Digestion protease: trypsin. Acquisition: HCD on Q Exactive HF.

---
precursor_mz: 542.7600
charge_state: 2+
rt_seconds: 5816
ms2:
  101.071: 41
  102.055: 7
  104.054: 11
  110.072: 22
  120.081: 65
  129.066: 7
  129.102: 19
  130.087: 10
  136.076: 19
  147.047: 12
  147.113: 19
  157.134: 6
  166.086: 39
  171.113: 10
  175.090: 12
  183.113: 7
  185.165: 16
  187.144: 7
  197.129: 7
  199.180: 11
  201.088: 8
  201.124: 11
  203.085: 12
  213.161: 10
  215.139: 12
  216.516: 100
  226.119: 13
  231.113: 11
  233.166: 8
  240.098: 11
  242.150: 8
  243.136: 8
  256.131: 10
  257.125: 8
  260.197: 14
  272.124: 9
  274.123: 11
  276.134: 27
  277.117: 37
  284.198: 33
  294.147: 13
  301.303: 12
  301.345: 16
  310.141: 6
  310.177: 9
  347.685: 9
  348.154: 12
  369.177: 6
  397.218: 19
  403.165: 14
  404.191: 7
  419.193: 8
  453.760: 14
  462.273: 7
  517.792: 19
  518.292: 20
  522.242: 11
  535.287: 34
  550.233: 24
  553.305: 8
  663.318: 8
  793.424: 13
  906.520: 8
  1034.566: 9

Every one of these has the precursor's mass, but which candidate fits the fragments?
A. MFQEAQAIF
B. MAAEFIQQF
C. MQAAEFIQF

B, MAAEFIQQF. Matched b and y ions per candidate: 1 for A, 8 for B and 2 for C.

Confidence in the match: 99%
Marked peaks: 166.09: y1+, 294.15: y2+, 535.29: y4+, 203.09: b2+, 274.12: b3+, 403.17: b4+, 550.23: b5+, 663.32: b6+, 276.13: y2-H2O+, 277.12: y2-NH3+, 404.19: y3-H2O+, 175.09: a2+, 522.24: a5+, 272.12: int(AAE), 348.15: int(AEF), 419.19: int(AAEF), 101.07: Q immonium, 102.06: E immonium, 104.05: M immonium, 120.08: F immonium